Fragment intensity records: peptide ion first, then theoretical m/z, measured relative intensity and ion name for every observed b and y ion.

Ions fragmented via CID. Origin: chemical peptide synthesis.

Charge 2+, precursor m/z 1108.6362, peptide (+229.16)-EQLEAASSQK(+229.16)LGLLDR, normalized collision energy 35
359.21,6 = b1+
487.27,24 = b2+
573.34,18 = y5+
600.36,24 = b3+
686.42,18 = y6+
729.40,47 = b4+
744.44,18 = y12++
765.93,6 = b10++
800.44,35 = b5+
822.47,6 = b11++
865.50,12 = y14++
871.47,35 = b6+
907.52,18 = b13++
929.53,35 = y15++
958.50,29 = b7+
964.07,18 = b14++
1021.58,100 = b15++
1043.68,24 = y7+
1045.54,59 = b8+
1171.74,18 = y8+
1173.59,12 = b9+
1258.77,18 = y9+
1345.80,35 = y10+
1416.84,29 = y11+
1487.87,65 = y12+
1530.85,12 = b10+
1616.92,18 = y13+
1643.94,24 = b11+
1730.00,18 = y14+
1814.04,6 = b13+
1858.06,6 = y15+

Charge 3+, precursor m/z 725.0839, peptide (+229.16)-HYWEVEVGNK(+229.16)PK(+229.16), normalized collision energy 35
358.69,4 = b3++
367.23,25 = b1+
376.28,22 = y1+
415.80,6 = y3++
423.21,12 = b4++
472.82,24 = y4++
473.33,79 = y2+
501.33,37 = y5++
530.29,22 = b2+
537.27,16 = b6++
550.86,50 = y6++
586.80,7 = b7++
615.38,15 = y7++
664.92,38 = y8++
672.33,35 = b9++
729.44,3 = y9++
822.48,100 = y10++
830.59,7 = y3+
845.41,21 = b4+
850.96,84 = b10++
899.49,4 = b11++
904.01,94 = y11++
944.63,22 = y4+
1001.65,35 = y5+
1073.53,44 = b6+
1100.72,7 = y6+
1172.59,9 = b7+
1229.62,4 = b8+
1328.83,6 = y8+
1343.66,4 = b9+
1457.87,4 = y9+

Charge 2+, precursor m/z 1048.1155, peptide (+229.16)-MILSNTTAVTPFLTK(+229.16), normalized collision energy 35
361.21,18 = b1+
376.28,19 = y1+
474.29,27 = b2+
477.32,20 = y2+
587.38,28 = b3+
590.41,12 = y3+
603.87,7 = y9++
674.41,15 = b4+
737.48,4 = y4+
788.45,21 = b5+
834.53,100 = y5+
889.50,29 = b6+
935.58,82 = y6+
990.55,26 = b7+
1034.64,24 = y7+
1061.59,28 = b8+
1105.68,26 = y8+
1160.65,65 = b9+
1206.73,26 = y9+
1261.70,47 = b10+
1307.78,22 = y10+
1358.76,1 = b11+
1421.82,14 = y11+
1505.82,4 = b12+
1508.85,26 = y12+
1618.91,5 = b13+
1621.94,15 = y13+
1719.96,6 = b14+
1735.02,6 = y14+

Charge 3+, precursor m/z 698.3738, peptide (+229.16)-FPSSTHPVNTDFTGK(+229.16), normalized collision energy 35
376.28,18 = y1+
377.24,14 = b1+
433.30,30 = y2+
443.73,23 = b6++
474.29,2 = b2+
492.26,14 = b7++
506.27,2 = y7++
534.34,39 = y3+
541.80,33 = b8++
555.80,1 = y8++
561.32,5 = b3+
598.82,37 = b9++
604.33,68 = y9++
648.36,12 = b4+
649.34,14 = b10++
672.86,9 = y10++
681.41,67 = y4+
706.85,27 = b11++
723.38,2 = y11++
749.40,34 = b5+
766.90,10 = y12++
780.39,23 = b12++
796.44,33 = y5+
810.41,4 = y13++
830.91,14 = b13++
858.94,28 = y14++
859.42,23 = b14++
886.46,100 = b6+
897.49,24 = y6+
983.51,1 = b7+
1011.53,48 = y7+
1082.58,2 = b8+
1110.60,5 = y8+
1207.65,23 = y9+

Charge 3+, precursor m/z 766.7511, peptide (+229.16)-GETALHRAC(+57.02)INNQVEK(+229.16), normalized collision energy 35
287.19,11 = b1+
376.28,85 = y1+
416.23,48 = b2+
419.73,11 = b6++
423.75,4 = y5++
480.77,7 = y6++
497.79,26 = b7++
505.32,70 = y2+
517.28,26 = b3+
533.30,19 = b8++
537.31,19 = y7++
588.32,48 = b4+
604.39,78 = y3+
613.32,30 = b9++
617.33,11 = y8++
652.85,11 = y9++
669.86,26 = b10++
701.40,78 = b5+
726.88,63 = b11++
730.90,100 = y10++
732.45,52 = y4+
783.90,30 = b12++
799.43,26 = y11++
838.46,30 = b6+
846.49,48 = y5+
847.93,74 = b13++
855.97,22 = y12++
891.49,37 = y13++
897.47,48 = b14++
942.01,89 = y14++
960.53,48 = y6+
961.99,89 = b15++
994.56,15 = b7+
1006.53,19 = y15++
1065.60,11 = b8+
1073.62,100 = y7+
1233.65,19 = y8+
1304.68,26 = y9+
1338.71,7 = b10+
1460.78,4 = y10+

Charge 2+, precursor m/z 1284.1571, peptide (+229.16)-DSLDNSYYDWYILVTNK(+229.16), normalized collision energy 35
376.28,6 = y1+
432.23,6 = b2+
490.32,12 = y2+
545.31,7 = b3+
591.37,51 = y3+
660.34,69 = b4+
690.43,31 = y4+
774.38,14 = b5+
803.52,45 = y5+
861.42,16 = b6+
916.60,28 = y6+
954.49,1 = y13++
1024.48,22 = b7+
1079.67,31 = y7+
1112.06,1 = y16++
1187.54,24 = b8+
1265.75,63 = y8+
1302.57,100 = b9+
1380.77,24 = y9+
1488.65,27 = b10+
1543.84,24 = y10+
1651.71,37 = b11+
1706.90,12 = y11+
1764.80,37 = b12+
1793.93,9 = y12+
1877.88,24 = b13+
1907.97,42 = y13+
1976.95,26 = b14+

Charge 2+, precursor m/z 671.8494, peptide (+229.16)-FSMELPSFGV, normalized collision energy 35
322.18,4 = y3+
377.24,5 = b1+
506.26,84 = y5+
595.31,1 = b3+
619.34,7 = y6+
724.35,7 = b4+
837.44,100 = b5+
1021.52,8 = b7+
1168.59,3 = b8+
1225.61,2 = b9+

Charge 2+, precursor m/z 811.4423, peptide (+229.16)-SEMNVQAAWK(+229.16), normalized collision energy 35
317.20,14 = b1+
376.28,64 = y1+
446.24,55 = b2+
562.36,95 = y2+
577.29,31 = b3+
633.39,72 = y3+
691.33,100 = b4+
704.43,78 = y4+
790.40,76 = b5+
832.49,52 = y5+
918.46,82 = b6+
931.56,36 = y6+
989.49,73 = b7+
1045.60,39 = y7+
1060.53,86 = b8+
1176.64,38 = y8+
1246.61,30 = b9+
1305.68,14 = y9+

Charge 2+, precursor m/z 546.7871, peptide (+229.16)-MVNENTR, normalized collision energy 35
175.12,18 = y1+
260.13,1 = y4++
276.17,8 = y2+
317.15,2 = y5++
361.21,45 = b1+
390.21,72 = y3+
460.28,50 = b2+
519.25,40 = y4+
574.32,42 = b3+
633.30,27 = y5+
703.36,100 = b4+
732.36,63 = y6+
817.41,54 = b5+
918.46,43 = b6+

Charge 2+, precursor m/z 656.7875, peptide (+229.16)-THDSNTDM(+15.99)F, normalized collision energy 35
313.12,10 = y2+
331.22,1 = b1+
392.69,3 = b5++
428.15,5 = y3+
443.22,2 = b6++
468.28,7 = b2+
491.68,9 = y8++
500.73,44 = b7++
529.20,5 = y4+
574.25,100 = b8++
583.30,24 = b3+
643.24,3 = y5+
670.34,4 = b4+
730.27,4 = y6+
784.38,10 = b5+
845.30,2 = y7+
885.43,11 = b6+
982.36,3 = y8+
1000.45,28 = b7+

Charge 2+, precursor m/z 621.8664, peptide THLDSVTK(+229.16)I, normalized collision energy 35
239.11,17 = b2+
345.24,1 = y4++
352.20,15 = b3+
467.22,11 = b4+
489.36,13 = y2+
502.81,4 = y7++
554.26,7 = b5+
556.32,100 = b8++
571.34,14 = y8++
590.41,51 = y3+
653.33,15 = b6+
689.48,9 = y4+
754.37,6 = b7+
776.51,13 = y5+
891.53,26 = y6+
1004.62,33 = y7+

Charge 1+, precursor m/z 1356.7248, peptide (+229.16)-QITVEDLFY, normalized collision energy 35
471.31,8 = b2+
572.36,10 = b3+
671.43,16 = b4+
800.47,23 = b5+
915.50,100 = b6+
1028.58,81 = b7+
1175.65,92 = b8+